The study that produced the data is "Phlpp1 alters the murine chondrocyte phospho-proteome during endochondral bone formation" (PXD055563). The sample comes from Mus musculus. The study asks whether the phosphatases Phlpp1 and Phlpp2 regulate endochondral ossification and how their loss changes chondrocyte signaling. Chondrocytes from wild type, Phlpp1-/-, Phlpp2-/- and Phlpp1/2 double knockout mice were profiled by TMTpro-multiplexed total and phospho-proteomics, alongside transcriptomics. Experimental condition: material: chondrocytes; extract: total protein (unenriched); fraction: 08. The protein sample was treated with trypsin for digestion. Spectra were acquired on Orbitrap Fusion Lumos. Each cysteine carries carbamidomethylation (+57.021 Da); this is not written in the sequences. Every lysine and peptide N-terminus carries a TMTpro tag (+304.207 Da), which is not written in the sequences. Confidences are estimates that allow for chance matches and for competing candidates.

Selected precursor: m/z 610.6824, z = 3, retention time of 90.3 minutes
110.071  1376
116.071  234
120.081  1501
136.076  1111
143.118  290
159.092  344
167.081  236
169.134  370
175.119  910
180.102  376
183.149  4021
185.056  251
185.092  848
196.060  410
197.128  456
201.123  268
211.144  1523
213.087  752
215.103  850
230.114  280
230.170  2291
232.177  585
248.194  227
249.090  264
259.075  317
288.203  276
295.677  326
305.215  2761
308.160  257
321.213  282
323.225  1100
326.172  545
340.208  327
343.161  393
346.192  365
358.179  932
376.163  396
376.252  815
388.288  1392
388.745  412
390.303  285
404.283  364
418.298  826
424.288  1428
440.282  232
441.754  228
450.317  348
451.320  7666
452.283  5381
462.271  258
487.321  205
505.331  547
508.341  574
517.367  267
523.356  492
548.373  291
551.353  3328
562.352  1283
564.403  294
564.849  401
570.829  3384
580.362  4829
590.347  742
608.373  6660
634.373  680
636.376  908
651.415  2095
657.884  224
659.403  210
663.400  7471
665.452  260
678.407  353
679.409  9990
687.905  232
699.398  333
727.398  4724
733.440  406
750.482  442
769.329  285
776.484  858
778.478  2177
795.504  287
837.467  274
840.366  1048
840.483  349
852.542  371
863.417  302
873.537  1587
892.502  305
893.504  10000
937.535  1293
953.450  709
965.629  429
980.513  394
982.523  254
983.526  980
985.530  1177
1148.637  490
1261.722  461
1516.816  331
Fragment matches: 451.320 = y1 | 580.362 = y2 | 727.398 = y3 | 840.483 = y4 | 937.535 = y5 | 452.283 = b1 | 551.353 = b2 | 608.373 = b3 | 679.409 = b4 | 778.478 = b5 | 893.504 = b6 | 562.352 = y2-H2O | 663.400 = y3-CH4SO | 776.484 = y4-CH4SO | 873.537 = y5-CH4SO | 424.288 = a1 | 523.356 = a2 | 651.415 = a4 | 750.482 = a5 | 183.149 = PI-CO internal | 185.092 = DP-CO internal | 211.144 = PI internal | 213.087 = DP internal | 215.103 = VD internal | 326.172 = DPI internal | 343.161 = GAVD internal | 358.179 = PIM[+15.9949] internal | 120.081 = imm F | 305.215 = whole tag
Proposed peptide: FVGAVDPIM[+15.9949]EK (99%)
Molecular formula: C71[13C]14H138N14[15N]4O23S
Bond coverage: 10 of 10
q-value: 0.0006
Protein's organism: Mus musculus
Precursor neutral mass: 1829.025 Da
Order taken from the database: none